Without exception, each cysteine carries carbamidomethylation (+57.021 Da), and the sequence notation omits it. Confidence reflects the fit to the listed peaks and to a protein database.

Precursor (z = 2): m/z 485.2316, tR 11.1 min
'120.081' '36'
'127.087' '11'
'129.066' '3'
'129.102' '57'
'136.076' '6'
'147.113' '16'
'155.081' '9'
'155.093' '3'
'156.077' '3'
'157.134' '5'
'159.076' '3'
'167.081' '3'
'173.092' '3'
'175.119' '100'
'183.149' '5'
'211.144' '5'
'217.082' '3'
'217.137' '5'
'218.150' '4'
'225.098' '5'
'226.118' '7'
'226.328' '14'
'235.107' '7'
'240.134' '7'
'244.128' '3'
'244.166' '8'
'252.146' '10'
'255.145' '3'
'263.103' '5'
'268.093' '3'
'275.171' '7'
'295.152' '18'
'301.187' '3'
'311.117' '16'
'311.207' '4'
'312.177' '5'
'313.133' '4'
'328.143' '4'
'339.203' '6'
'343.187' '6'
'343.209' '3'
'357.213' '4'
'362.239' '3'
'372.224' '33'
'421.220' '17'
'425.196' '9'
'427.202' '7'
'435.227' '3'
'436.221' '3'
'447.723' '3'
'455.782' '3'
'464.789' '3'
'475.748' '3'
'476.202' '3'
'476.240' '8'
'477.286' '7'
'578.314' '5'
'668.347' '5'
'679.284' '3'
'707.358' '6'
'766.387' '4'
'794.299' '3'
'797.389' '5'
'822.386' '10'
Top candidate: FDESEKSK - very strong, 99%
Modified residues: none | Theoretical neutral mass: 968.4451 Da | Precursor error: +3.7 ppm | Share of listed intensity explained: 25% | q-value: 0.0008 | Taxon: Rattus norvegicus | Order taken from the database: S4-E5, K6-S7
Identified fragments:
| m/z | ion |
|---|---|
| 129.102 | y1-H2O |
| 120.081 | immonium F |
| 147.113 | y1 |
| 822.386 | y7 |
| 235.107 | a2 |
| 707.358 | y6 |
| 263.103 | b2 |
| 578.314 | y5 |
| 362.239 | y3 |

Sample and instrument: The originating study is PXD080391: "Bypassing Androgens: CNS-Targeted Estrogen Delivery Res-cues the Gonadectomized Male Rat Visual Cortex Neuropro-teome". Material from Rattus norvegicus was analysed. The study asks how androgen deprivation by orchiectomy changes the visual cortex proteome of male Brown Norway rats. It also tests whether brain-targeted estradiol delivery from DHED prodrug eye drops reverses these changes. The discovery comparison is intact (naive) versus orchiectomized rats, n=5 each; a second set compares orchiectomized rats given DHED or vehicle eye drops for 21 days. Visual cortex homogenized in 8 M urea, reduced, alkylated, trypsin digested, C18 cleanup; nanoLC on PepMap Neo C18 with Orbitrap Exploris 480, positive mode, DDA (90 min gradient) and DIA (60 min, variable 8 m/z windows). Sample details: strain: Brown Norway; material: visual cortex. The peptides result from digestion with trypsin. Source instrument: Orbitrap Exploris 480.